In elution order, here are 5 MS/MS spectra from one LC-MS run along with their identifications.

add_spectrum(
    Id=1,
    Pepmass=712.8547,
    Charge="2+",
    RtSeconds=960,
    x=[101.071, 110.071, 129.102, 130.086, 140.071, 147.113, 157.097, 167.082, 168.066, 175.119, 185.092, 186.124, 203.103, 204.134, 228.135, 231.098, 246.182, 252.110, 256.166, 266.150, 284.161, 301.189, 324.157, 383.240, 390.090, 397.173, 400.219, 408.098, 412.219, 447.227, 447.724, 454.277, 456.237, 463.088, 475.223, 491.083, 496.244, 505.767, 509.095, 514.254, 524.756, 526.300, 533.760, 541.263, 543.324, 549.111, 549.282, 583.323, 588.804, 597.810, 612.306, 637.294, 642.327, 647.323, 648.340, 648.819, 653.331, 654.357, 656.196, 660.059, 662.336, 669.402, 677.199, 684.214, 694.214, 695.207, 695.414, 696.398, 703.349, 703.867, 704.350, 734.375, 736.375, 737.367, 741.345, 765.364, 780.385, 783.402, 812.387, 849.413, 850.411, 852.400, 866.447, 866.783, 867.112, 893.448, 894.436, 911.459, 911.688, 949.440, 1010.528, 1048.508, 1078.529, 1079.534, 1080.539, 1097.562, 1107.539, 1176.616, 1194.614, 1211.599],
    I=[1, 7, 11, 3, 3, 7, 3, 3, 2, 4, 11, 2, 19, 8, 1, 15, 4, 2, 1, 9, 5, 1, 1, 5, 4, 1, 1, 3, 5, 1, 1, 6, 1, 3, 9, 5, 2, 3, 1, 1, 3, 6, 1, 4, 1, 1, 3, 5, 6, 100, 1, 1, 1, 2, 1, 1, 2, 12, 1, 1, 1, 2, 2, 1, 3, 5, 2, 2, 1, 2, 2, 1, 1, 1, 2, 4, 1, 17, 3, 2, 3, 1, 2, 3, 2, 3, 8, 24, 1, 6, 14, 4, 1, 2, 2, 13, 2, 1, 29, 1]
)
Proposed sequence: TEPSVQEAEAHVK
Chance of being right: 0.99
Fragment annotation: [(101.07, "immonium Q"), (110.07, "immonium H"), (129.10, "y1-H2O"), (130.09, "y1-NH3"), (147.11, "y1"), (157.10, "internal PS-CO"), (167.08, "internal PS-H2O"), (185.09, "internal PS"), (203.10, "a2"), (228.14, "internal VQ"), (231.10, "b2"), (246.18, "y2"), (266.15, "internal PSV-H2O"), (284.16, "internal PSV"), (383.24, "y3"), (397.17, "b4-H2O"), (412.22, "internal PSVQ"), (447.23, "y8-H2O^2"), (447.72, "y8-NH3^2"), (454.28, "y4"), (456.24, "y8^2"), (496.24, "b5-H2O"), (505.77, "y9^2"), (514.25, "b5"), (541.26, "internal PSVQE"), (549.28, "y10^2"), (583.32, "y5"), (588.80, "y11-H2O^2"), (597.81, "y11^2"), (653.33, "y12-H2O^2"), (654.36, "y6"), (662.34, "y12^2"), (783.40, "y7"), (893.45, "y8-H2O"), (894.44, "y8-NH3"), (911.46, "y8"), (1010.53, "y9"), (1080.54, "y10-NH3"), (1097.56, "y10"), (1194.61, "y11")]

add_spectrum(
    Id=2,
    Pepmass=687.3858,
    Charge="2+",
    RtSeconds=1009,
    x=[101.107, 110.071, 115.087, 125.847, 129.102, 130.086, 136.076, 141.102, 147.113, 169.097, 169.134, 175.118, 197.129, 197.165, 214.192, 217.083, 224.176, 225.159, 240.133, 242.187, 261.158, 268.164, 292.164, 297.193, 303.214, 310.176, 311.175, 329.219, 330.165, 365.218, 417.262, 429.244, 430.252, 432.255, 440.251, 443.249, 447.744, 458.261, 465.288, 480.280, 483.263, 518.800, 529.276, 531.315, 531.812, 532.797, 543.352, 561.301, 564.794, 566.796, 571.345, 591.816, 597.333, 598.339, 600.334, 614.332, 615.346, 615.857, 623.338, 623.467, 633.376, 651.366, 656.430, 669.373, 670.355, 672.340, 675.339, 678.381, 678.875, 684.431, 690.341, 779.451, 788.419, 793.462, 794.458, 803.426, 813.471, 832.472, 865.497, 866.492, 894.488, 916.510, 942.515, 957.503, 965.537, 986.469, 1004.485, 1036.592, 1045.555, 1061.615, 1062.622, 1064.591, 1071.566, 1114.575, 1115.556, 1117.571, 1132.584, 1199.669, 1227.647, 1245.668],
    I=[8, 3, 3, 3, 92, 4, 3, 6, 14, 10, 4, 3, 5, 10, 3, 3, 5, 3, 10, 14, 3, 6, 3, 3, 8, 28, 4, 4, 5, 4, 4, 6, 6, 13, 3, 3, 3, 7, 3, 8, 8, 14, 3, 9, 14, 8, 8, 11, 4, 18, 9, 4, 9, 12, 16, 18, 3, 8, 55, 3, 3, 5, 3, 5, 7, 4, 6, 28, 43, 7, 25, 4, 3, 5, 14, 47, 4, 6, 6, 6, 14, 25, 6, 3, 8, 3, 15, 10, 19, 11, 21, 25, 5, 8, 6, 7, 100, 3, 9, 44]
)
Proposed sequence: KLSEILEEERK
Chance of being right: 0.99
Fragment annotation: [(101.11, "a1"), (129.10, "y1-H2O"), (130.09, "y1-NH3"), (147.11, "y1"), (214.19, "a2"), (217.08, "internal SE"), (224.18, "b2-H2O"), (225.16, "b2-NH3"), (242.19, "b2"), (303.21, "y2"), (329.22, "b3"), (330.17, "internal LSE"), (432.26, "y3"), (440.25, "b4-H2O"), (443.25, "internal LSEI"), (458.26, "b4"), (543.35, "a5"), (561.30, "y4"), (566.80, "y9^2"), (571.35, "b5"), (614.33, "b10^2"), (623.34, "y10^2"), (656.43, "a6"), (678.38, "p-H2O^2"), (678.88, "p-NH3^2"), (684.43, "b6"), (690.34, "y5"), (803.43, "y6"), (813.47, "b7"), (916.51, "y7"), (942.52, "b8"), (1045.56, "y8"), (1071.57, "b9"), (1114.58, "y9-H2O"), (1115.56, "y9-NH3"), (1132.58, "y9"), (1199.67, "a10"), (1227.65, "b10"), (1245.67, "y10")]

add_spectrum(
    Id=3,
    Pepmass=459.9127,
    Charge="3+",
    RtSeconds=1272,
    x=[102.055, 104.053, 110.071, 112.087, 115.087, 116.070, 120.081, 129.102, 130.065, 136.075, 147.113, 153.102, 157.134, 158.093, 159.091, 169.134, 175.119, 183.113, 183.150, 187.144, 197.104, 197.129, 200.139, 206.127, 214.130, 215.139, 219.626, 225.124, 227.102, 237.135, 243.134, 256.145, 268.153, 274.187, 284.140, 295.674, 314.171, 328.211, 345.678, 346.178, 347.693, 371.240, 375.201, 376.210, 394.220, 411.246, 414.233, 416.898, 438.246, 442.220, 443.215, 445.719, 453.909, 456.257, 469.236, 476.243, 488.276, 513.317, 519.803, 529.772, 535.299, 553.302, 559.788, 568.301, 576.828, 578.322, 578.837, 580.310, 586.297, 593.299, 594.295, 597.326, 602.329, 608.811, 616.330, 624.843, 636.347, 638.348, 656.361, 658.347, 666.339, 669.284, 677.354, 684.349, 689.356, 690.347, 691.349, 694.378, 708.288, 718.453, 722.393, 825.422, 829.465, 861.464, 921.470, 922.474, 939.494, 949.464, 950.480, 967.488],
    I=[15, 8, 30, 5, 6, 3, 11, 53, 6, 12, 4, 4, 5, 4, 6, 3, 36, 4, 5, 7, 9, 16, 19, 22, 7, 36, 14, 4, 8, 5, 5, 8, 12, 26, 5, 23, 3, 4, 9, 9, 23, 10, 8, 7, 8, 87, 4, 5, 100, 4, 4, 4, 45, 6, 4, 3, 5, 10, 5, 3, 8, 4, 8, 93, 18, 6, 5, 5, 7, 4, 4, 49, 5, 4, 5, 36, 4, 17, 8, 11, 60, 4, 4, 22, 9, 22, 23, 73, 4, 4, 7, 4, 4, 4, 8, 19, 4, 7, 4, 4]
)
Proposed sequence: ELGRPMPWHVR
Chance of being right: 0.99
Fragment annotation: [(102.06, "a1"), (104.05, "immonium M"), (110.07, "immonium H"), (112.09, "immonium R-NH3"), (158.09, "y1-NH3"), (159.09, "immonium W"), (175.12, "y1"), (206.13, "y3^2"), (214.13, "internal GR"), (215.14, "a2"), (219.63, "b4-H2O^2"), (225.12, "b2-H2O"), (237.14, "internal HV"), (243.13, "b2"), (256.15, "internal PW-CO"), (268.15, "b5-H2O^2"), (274.19, "y2"), (284.14, "internal PW"), (347.69, "y5^2"), (394.22, "y3-NH3"), (411.25, "y3"), (416.90, "y10^3"), (438.25, "b4-H2O"), (442.22, "internal GRPM"), (453.91, "p-H2O^3"), (456.26, "b4"), (535.30, "b5-H2O"), (559.79, "y9-NH3^2"), (568.30, "y9^2"), (593.30, "b10-H2O^2"), (597.33, "y4"), (616.33, "y10-NH3^2"), (624.84, "y10^2"), (666.34, "b6-H2O"), (677.35, "y5-NH3"), (684.35, "b6"), (694.38, "y5"), (825.42, "y6"), (922.47, "y7"), (939.49, "a8"), (949.46, "b8-H2O"), (967.49, "b8")]

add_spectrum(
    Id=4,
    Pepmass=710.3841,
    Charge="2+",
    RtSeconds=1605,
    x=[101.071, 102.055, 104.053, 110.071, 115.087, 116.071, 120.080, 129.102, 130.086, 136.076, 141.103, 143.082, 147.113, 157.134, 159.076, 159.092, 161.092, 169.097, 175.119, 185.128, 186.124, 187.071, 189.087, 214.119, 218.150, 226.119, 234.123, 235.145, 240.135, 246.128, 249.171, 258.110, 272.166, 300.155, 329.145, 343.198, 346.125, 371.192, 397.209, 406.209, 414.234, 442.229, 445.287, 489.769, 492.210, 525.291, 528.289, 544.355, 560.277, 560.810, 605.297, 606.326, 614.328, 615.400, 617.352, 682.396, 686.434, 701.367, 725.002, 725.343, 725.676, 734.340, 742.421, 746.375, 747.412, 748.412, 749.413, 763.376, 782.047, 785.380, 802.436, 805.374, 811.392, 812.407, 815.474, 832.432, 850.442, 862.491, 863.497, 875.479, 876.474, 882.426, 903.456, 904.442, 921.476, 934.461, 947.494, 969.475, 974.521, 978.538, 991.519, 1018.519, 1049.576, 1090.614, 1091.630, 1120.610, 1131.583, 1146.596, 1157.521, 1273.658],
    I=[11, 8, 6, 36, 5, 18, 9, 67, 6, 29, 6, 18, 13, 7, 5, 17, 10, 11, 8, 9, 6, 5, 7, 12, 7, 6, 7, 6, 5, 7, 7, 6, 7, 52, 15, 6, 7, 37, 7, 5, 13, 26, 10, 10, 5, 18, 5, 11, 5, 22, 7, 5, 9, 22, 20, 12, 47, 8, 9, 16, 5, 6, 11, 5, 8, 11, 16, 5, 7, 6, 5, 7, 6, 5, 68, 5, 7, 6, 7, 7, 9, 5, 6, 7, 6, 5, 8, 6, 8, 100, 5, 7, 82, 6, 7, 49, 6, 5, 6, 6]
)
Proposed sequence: ADIAAYEAAVRAAK
Chance of being right: 0.98
Fragment annotation: [(102.06, "immonium E"), (115.09, "internal AA-CO"), (129.10, "y1-H2O"), (130.09, "y1-NH3"), (136.08, "immonium Y"), (143.08, "internal AA"), (147.11, "y1"), (157.13, "internal IA-CO"), (159.08, "a2"), (185.13, "internal IA"), (187.07, "b2"), (218.15, "y2"), (300.16, "b3"), (343.20, "a4"), (371.19, "b4"), (414.23, "a5"), (442.23, "b5"), (445.29, "y4"), (489.77, "y9^2"), (525.29, "y10^2"), (544.36, "y5"), (560.81, "y11^2"), (605.30, "b6"), (615.40, "y6"), (617.35, "y12^2"), (686.43, "y7"), (734.34, "b7"), (805.37, "b8"), (815.47, "y8"), (978.54, "y9"), (1049.58, "y10"), (1120.61, "y11"), (1131.58, "b11"), (1273.66, "b13")]

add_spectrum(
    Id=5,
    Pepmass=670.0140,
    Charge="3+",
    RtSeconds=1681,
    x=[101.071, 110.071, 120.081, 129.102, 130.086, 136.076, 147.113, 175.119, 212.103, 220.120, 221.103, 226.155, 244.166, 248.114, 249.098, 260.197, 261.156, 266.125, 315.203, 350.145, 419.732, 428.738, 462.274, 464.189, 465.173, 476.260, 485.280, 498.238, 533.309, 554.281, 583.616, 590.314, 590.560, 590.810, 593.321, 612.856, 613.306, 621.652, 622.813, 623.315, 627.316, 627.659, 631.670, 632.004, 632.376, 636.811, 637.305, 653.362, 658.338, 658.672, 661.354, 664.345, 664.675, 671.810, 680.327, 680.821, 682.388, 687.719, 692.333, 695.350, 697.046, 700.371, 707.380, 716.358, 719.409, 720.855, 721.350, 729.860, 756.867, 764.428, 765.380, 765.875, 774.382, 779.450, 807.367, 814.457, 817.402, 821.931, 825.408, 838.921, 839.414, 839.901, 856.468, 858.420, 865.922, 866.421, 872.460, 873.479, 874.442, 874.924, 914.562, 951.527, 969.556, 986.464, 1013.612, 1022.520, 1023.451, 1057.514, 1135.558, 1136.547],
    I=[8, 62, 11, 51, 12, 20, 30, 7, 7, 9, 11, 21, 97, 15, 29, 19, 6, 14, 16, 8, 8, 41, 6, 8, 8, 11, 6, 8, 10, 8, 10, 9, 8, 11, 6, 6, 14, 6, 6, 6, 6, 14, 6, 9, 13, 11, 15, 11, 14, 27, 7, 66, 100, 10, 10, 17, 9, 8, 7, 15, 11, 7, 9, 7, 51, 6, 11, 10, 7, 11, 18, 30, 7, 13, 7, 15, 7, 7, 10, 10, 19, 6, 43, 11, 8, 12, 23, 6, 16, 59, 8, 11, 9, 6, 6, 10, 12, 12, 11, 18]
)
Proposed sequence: DRFYIYQAHWRPDLK
Chance of being right: 0.99
Fragment annotation: [(101.07, "immonium Q"), (110.07, "immonium H"), (120.08, "immonium F"), (129.10, "y1-H2O"), (130.09, "y1-NH3"), (136.08, "immonium Y"), (147.11, "y1"), (260.20, "y2"), (476.26, "y7^2"), (631.67, "y14^3"), (632.00, "y14^3+i"), (664.35, "p-NH3^3"), (664.68, "p-NH3^3+i"), (695.35, "b5"), (814.46, "y6"), (817.40, "b12^2"), (858.42, "b6"), (865.92, "b13-H2O^2"), (866.42, "b13-NH3^2"), (874.92, "b13^2"), (951.53, "y7"), (986.46, "b7"), (1057.51, "b8")]

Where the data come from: The sample was taken from Akkermansia muciniphila ATCC BAA-835. The study examines how the gut bacterium Akkermansia muciniphila MucT adapts at the proteome level to dietary proanthocyanidins, with attention to iron acquisition and xenosiderophore uptake. Cultures were grown in basal medium with cranberry PACs, grape skin PACs, urolithin A or a vehicle control, in triplicate, and harvested after 12 and 21 hours. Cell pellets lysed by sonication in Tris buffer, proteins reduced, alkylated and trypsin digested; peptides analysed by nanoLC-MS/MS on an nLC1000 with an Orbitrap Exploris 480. The sample: strain: MucT (ATCC BAA-835); material: cells; medium: basal medium; treatment: vehicle control; time: 21 h. Protease: trypsin. Mass spectrometer Orbitrap Exploris 480, fragmentation HCD.